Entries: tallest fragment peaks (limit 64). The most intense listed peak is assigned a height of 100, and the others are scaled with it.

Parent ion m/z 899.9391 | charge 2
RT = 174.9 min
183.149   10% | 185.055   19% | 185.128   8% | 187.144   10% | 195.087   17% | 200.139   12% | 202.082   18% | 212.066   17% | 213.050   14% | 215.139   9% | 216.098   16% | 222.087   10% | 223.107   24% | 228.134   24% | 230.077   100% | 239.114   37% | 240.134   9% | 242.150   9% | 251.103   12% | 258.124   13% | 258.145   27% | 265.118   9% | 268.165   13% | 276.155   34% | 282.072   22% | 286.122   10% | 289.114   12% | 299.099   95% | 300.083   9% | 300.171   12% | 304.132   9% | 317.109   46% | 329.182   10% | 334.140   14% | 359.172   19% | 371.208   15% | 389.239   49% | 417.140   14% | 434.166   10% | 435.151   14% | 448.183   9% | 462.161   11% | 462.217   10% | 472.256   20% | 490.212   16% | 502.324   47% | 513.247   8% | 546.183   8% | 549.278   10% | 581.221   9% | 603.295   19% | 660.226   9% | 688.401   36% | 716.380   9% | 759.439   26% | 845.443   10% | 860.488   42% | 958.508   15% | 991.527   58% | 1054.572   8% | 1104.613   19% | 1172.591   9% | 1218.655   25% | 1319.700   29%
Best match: DNSYTNIMTAWLLEK, probability 99%
Error: +1.6 ppm
Share of listed intensity explained: 73%
Bond coverage: 12 of 14
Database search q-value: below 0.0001
Taxon: Chlorobaculum tepidum
Precursor neutral mass: 1797.864 Da
Fragment annotation: y2 276.155, y3 389.239, y4 502.324, y5 688.401, y6 759.439, y7 860.488, y8 991.527, y9 1104.613, y10 1218.655, y11 1319.700, b2 230.077, b3 317.109, b5 581.221, y2-18 258.145, b2-18 212.066, b2-17 213.050, b3-18 299.099, b3-17 300.083, b4-18 462.161, a2 202.082, a3 289.114, int. NI-28 200.139, int. TN 216.098, int. SY-28 223.107, int. NI 228.134, int. SY 251.103, int. AW 258.124, int. YT 265.118, int. MTA-18 286.122, int. WL 300.171, int. MTA 304.132, int. TNI 329.182, int. NIM 359.172, int. AWL 371.208, int. TAWL 472.256, int. MTAW 490.212

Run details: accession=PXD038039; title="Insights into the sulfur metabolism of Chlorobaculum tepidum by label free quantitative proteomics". The sample was sourced from Chlorobaculum tepidum TLS. Sample conditions: material: whole cell lysate; time: 20 hours post incubation. The proteins had been digested by trypsin. These are HCD spectra.